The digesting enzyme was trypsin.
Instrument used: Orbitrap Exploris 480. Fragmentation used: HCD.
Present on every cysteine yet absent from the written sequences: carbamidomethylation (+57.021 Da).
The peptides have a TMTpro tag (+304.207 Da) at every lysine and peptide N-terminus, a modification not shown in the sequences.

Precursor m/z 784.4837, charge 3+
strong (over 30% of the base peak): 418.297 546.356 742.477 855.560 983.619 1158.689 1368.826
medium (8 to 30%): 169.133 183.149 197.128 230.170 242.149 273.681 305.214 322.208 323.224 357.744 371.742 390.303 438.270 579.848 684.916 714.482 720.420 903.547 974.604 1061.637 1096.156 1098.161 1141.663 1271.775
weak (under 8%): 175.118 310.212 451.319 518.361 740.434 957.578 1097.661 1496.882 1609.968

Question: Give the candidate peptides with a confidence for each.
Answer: LQPVLQPLPSPGVGGKR, probability 0.99

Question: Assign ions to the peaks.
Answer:
546.356 → b2
1158.689 → y9
1368.826 → y11
742.477 → b4
418.297 → b1
855.560 → b5
983.619 → b6
579.848 → y9^2+
169.133 → int(PV-28)
974.604 → y7
684.916 → y11^2+
305.214 → whole tag
242.149 → int(LQ)
390.303 → a1
1141.663 → y9-17
197.128 → int(PV)
1061.637 → y8
438.270 → int(QPVL)
714.482 → a4
903.547 → y15^2+
1271.775 → y10
1609.968 → y13
175.118 → y1
740.434 → y12-17^2+
957.578 → y7-17
310.212 → int(PVL)
1496.882 → y12
518.361 → a2